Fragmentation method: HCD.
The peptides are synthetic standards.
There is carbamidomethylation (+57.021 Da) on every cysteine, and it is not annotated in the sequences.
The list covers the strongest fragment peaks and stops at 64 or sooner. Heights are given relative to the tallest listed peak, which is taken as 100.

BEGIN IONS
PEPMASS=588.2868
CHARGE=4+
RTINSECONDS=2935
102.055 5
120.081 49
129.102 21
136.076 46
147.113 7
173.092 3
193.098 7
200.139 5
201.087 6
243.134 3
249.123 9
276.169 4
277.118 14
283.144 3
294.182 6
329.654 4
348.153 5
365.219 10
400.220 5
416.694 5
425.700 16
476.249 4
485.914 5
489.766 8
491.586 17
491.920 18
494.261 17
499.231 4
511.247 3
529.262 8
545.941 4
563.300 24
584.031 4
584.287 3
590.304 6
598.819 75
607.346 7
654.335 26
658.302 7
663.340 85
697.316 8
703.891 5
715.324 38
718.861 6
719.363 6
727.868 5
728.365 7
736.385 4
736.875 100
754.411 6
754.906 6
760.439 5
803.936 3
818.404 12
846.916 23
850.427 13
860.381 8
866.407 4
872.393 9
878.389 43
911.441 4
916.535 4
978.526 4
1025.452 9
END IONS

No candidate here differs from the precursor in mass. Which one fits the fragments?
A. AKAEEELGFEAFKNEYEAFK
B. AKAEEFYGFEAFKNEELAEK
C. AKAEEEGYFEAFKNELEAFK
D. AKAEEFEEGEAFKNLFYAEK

Select C (AKAEEEGYFEAFKNELEAFK). b and y ions matched to peaks: 11 for A, 7 for B, 27 for C and 5 for D.

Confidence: 0.99
Ion assignments:
147.113 → y1
294.182 → y2
365.219 → y3
494.261 → y4
607.346 → y5
736.385 → y6
850.427 → y7
978.526 → y8
489.766 → y8 2+
563.300 → y9 2+
598.819 → y10 2+
663.340 → y11 2+
736.875 → y12 2+
491.586 → y12 3+
818.404 → y13 2+
545.941 → y13 3+
846.916 → y14 2+
911.441 → y15 2+
200.139 → b2
400.220 → b4
529.262 → b5
658.302 → b6
329.654 → b6 2+
715.324 → b7
878.389 → b8
1025.452 → b9
872.393 → b15 2+
129.102 → y1-H2O
276.169 → y2-H2O
476.249 → y4-H2O
719.363 → y6-NH3
590.304 → y10-NH3 2+
654.335 → y11-H2O 2+
727.868 → y12-H2O 2+
728.365 → y12-NH3 2+
511.247 → b5-H2O
697.316 → b7-H2O
860.381 → b8-H2O
584.031 → precursor-NH3 4+
173.092 → int. AE-CO
201.087 → int. AE
243.134 → int. EL
249.123 → int. FE-CO
277.118 → int. FE
348.153 → int. FEA
102.055 → Imm-E
120.081 → Imm-F
136.076 → Imm-Y
491.920 → y12 3+ isotope
584.287 → precursor-NH3 4+ isotope